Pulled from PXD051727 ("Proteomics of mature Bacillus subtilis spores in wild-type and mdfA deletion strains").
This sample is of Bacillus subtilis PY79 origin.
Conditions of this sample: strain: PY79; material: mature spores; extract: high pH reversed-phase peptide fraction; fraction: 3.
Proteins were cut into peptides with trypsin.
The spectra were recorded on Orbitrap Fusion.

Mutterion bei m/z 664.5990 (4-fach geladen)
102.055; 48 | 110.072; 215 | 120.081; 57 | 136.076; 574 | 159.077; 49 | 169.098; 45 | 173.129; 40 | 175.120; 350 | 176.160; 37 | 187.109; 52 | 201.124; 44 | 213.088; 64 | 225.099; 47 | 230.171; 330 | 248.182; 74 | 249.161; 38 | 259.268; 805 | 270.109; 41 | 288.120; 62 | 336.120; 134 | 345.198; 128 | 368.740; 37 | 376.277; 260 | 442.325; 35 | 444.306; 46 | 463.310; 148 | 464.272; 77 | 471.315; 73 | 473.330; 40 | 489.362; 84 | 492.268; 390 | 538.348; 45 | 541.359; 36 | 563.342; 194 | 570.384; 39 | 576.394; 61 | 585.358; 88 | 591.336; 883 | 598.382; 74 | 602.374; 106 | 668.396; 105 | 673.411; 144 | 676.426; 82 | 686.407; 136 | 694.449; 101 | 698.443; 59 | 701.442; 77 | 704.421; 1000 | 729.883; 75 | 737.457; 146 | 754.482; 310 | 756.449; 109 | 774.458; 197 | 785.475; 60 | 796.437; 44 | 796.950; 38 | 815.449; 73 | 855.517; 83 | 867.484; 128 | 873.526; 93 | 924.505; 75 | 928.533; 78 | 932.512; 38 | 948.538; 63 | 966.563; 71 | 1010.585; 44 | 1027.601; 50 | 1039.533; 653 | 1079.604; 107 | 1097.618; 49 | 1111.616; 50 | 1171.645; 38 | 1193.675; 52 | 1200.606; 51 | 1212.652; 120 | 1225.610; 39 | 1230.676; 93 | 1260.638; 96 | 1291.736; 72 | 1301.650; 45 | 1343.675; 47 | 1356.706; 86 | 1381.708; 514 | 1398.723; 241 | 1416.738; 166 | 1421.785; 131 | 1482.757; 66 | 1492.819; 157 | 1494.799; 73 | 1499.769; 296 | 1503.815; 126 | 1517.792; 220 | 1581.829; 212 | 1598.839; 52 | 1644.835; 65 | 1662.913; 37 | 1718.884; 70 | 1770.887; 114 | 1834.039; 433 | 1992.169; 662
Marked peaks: b4 704.421 | b3 591.336 | b7 1039.533 | Imm-Y 136.076 | b2 492.268 | y1 175.120 | cleaved tag 230.171 | y6 754.482 | y13-H2O 1499.769 | y12-H2O 1398.723 | y13 1517.792 | a3 563.342 | y12 1416.738 | y6-NH3 737.457 | b4-H2O 686.407 | int(YGD) 336.120 | b1 345.198 | b5 867.484 | y16-H2O 1770.887 | y10 1230.676 | a4 676.426 | a2 464.272 | b6 924.505 | y8 966.563 | int(PD) 213.088 | int(TGE) 288.120 | Imm-F 120.081 | y14-H2O 1598.839 | y9-H2O 1111.616 | int(TG) 159.077 | Imm-E 102.055 | y3 444.306 | int(VT) 201.124 | int(PDG) 270.109 | int(VT-CO) 173.129 | y4 541.359
Suggested sequence: [TMT6plex]-DFVLYGDVTGETYPDGRPIRR (98%)
Modified residues: a TMT 6/10/11-plex tag on the N-terminus
Formula: C116[13C]4H184N31[15N]O36
Mass error: +0.5 ppm
Intensity explained: 50%
Protein match: Bis(5'-nucleosyl)-tetraphosphatase PrpE [asymmetrical] (prpE, O31614)
Observed mass: 2654.367 Da